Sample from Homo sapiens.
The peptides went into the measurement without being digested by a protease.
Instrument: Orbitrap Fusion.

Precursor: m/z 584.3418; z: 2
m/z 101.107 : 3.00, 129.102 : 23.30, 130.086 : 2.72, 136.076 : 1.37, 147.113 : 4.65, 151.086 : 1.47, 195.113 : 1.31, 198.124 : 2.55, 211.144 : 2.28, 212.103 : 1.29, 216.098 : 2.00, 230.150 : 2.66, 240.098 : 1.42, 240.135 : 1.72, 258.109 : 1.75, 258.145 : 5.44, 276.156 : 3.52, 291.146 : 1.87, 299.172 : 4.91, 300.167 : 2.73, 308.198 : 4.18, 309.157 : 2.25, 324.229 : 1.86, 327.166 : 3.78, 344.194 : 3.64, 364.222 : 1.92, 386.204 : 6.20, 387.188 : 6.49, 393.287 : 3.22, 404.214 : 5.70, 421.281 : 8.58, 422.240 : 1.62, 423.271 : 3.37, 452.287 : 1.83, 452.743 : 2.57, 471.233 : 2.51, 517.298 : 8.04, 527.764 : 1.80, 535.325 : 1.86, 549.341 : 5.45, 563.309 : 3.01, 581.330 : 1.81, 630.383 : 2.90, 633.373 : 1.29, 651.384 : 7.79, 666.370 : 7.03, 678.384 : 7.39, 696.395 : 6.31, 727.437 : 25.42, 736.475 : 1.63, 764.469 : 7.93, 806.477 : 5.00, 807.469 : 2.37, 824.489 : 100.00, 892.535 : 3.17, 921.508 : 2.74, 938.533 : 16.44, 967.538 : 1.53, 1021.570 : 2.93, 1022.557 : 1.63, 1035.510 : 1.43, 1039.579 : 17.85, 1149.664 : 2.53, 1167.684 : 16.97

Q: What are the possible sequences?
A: KTNPPLIQEK [99%]

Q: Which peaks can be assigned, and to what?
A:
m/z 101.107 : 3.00 [a1], 129.102 : 23.30 [y1-H2O], 130.086 : 2.72 [y1-NH3], 136.076 : 1.37 [?], 147.113 : 4.65 [y1], 151.086 : 1.47 [?], 195.113 : 1.31 [internal-PP], 198.124 : 2.55 [?], 211.144 : 2.28 [internal-PL], 212.103 : 1.29 [internal-NP], 216.098 : 2.00 [internal-TN], 230.150 : 2.66 [b2], 240.098 : 1.42 [internal-QE-H2O], 240.135 : 1.72 [?], 258.109 : 1.75 [internal-QE], 258.145 : 5.44 [y2-H2O], 276.156 : 3.52 [y2], 291.146 : 1.87 [?], 299.172 : 4.91 [?], 300.167 : 2.73 [?], 308.198 : 4.18 [internal-PPL], 309.157 : 2.25 [internal-NPP], 324.229 : 1.86 [internal-PLI], 327.166 : 3.78 [b3-NH3], 344.194 : 3.64 [b3], 364.222 : 1.92 [y6^2], 386.204 : 6.20 [y3-H2O], 387.188 : 6.49 [y3-NH3], 393.287 : 3.22 [?], 404.214 : 5.70 [y3], 421.281 : 8.58 [internal-PPLI], 422.240 : 1.62 [internal-NPPL], 423.271 : 3.37 [?], 452.287 : 1.83 [internal-PLIQ], 452.743 : 2.57 [?], 471.233 : 2.51 [?], 517.298 : 8.04 [y4], 527.764 : 1.80 [?], 535.325 : 1.86 [?], 549.341 : 5.45 [internal-PPLIQ], 563.309 : 3.01 [?], 581.330 : 1.81 [internal-PLIQE], 630.383 : 2.90 [y5], 633.373 : 1.29 [b6-H2O], 651.384 : 7.79 [b6], 666.370 : 7.03 [?], 678.384 : 7.39 [internal-PPLIQE], 696.395 : 6.31 [?], 727.437 : 25.42 [y6], 736.475 : 1.63 [a7], 764.469 : 7.93 [b7], 806.477 : 5.00 [y7-H2O], 807.469 : 2.37 [y7-NH3], 824.489 : 100.00 [y7], 892.535 : 3.17 [b8], 921.508 : 2.74 [y8-NH3], 938.533 : 16.44 [y8], 967.538 : 1.53 [?], 1021.570 : 2.93 [b9], 1022.557 : 1.63 [y9-NH3], 1035.510 : 1.43 [?], 1039.579 : 17.85 [y9], 1149.664 : 2.53 [?], 1167.684 : 16.97 [?]